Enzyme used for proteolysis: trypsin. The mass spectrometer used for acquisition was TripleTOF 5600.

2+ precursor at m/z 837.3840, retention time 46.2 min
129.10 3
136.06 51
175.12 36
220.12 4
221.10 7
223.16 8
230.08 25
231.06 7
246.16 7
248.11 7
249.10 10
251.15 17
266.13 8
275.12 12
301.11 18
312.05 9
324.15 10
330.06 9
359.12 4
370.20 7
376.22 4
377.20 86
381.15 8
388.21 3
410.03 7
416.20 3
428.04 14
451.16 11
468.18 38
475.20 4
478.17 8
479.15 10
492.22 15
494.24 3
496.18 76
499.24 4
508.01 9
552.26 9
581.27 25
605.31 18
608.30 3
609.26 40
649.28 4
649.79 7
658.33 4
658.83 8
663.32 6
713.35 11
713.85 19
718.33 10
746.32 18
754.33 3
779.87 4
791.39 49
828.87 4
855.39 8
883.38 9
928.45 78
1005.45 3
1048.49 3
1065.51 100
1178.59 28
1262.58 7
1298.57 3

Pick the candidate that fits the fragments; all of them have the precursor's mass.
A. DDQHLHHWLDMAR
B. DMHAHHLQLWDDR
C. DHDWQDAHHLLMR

A - DDQHLHHWLDMAR. Totals of matched b and y ions: 18 for A, 2 for B and 2 for C.

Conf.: 99%
Ions assigned:
175.12 y1
223.16 HL-CO internal
231.06 b2
246.16 y2
251.15 HL internal
266.13 QH internal
275.12 HH internal
324.15 HW internal
359.12 b3
377.20 y3
381.15 DQH internal
388.21 HLH internal
468.18 a4
475.20 y4-NH3
478.17 b4-H2O
479.15 b4-NH3
492.22 y4
494.24 DQHL internal
496.18 b4
552.26 HWLD internal
581.27 a5
605.31 y5
609.26 b5
649.28 b10++
658.33 y10++
713.35 y11-H2O++
713.85 y11-NH3++
718.33 a6
746.32 b6
779.87 y12++
791.39 y6
828.87 precursor-NH3++
883.38 b7
928.45 y7
1048.49 y8-NH3
1065.51 y8
1178.59 y9